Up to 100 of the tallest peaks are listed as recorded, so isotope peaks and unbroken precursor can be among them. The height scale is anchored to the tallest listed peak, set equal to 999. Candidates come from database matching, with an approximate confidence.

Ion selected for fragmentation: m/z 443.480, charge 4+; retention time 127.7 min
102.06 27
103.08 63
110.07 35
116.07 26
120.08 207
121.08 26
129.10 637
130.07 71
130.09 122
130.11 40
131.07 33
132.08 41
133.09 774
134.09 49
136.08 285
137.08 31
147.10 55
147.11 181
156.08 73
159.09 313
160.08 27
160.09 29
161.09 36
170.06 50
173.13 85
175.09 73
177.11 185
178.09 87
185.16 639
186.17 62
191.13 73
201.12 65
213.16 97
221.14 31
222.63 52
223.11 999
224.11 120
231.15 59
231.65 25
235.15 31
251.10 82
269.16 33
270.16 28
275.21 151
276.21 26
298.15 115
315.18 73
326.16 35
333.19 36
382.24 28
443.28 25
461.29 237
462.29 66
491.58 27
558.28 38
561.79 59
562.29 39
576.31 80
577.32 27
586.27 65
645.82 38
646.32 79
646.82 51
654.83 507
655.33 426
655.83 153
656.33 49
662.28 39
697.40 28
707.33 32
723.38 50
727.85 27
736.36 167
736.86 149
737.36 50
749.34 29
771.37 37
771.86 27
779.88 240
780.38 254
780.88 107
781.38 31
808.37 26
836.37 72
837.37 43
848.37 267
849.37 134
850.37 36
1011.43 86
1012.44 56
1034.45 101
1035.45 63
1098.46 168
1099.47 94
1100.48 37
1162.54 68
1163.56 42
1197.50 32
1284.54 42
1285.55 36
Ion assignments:
y1 147.11
y2 275.21
y3 461.29
y3^2 231.15
y4 576.31
y5 723.38
y8^2 561.79
y9^2 654.83
y10^2 736.36
y11^2 779.88
b2 213.16
y1-H2O 129.10
y1-NH3 130.09
y3-NH3^2 222.63
y9-H2O^2 645.82
y9-NH3^2 646.32
y10-NH3^2 727.85
y11-NH3^2 771.37
a2 185.16
int. WRNE 586.27
Imm-E 102.06
Imm-F 120.08
Imm-Y 136.08
Imm-W 159.09
Imm-F M+1 121.08
y1-H2O M+1 130.11
Imm-Y M+1 137.08
Imm-W M+1 160.09
a2 M+1 186.17
y3^2 M+1 231.65
y2 M+1 276.21
y3 M+1 462.29
y8^2 M+1 562.29
y4 M+1 577.32
y9-NH3^2 M+1 646.82
y9^2 M+1 655.33
y9^2 M+2 655.83
y9^2 M+3 656.33
y10^2 M+1 736.86
y10^2 M+2 737.36
y11-NH3^2 M+1 771.86
y11^2 M+1 780.38
y11^2 M+2 780.88
y11^2 M+3 781.38
Rank 1: VISYWRNEFDWKK
P(correct): 0.99
Modified residues: none | Matched intensity: 54% | Observed mass: 1769.891 Da

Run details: The sample material stems from Homo sapiens. Experimental condition: method: Q Exactive, LC-MS/MS. Cleaved with trypsin. Acquired with HCD fragmentation.